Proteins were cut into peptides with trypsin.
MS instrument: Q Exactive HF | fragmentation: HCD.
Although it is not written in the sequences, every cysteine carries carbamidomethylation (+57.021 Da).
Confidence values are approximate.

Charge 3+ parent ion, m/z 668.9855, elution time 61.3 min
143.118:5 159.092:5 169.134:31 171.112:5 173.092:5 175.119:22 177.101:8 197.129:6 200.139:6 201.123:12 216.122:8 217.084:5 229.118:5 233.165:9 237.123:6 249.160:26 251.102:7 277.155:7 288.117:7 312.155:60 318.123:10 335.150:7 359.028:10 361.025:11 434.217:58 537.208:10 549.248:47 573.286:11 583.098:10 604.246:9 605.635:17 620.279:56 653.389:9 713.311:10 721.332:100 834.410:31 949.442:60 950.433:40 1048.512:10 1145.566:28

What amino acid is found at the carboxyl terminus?
Arginine (R).

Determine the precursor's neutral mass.
The neutral mass is 2003.935 Da, from (m/z − 1.00728) × 3.

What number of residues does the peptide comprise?
17 amino acid residues.

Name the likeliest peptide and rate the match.
  LYDTYGFPVDLTADVCR, 0.99

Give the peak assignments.
* 169.134 = internal PV-28
* 173.092 = internal TA
* 175.119 = y1
* 197.129 = internal PV
* 201.123 = internal DL-28
* 217.084 = internal DT
* 229.118 = internal DL
* 249.160 = a2
* 277.155 = b2
* 288.117 = internal TAD
* 312.155 = internal PVD
* 318.123 = y2-17
* 335.150 = y2
* 434.217 = y3
* 549.248 = y4
* 573.286 = y10^2+
* 620.279 = y5
* 713.311 = b6
* 721.332 = y6
* 834.410 = y7
* 949.442 = y8
* 1048.512 = y9
* 1145.566 = y10

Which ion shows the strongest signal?
m/z 721.332: y6, the last 6 residues (TADVCR), charge 1+.

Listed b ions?
b2 and b6.

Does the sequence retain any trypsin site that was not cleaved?
None.

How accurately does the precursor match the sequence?
The m/z should be 668.9839 in theory, so the error is +2.4 ppm.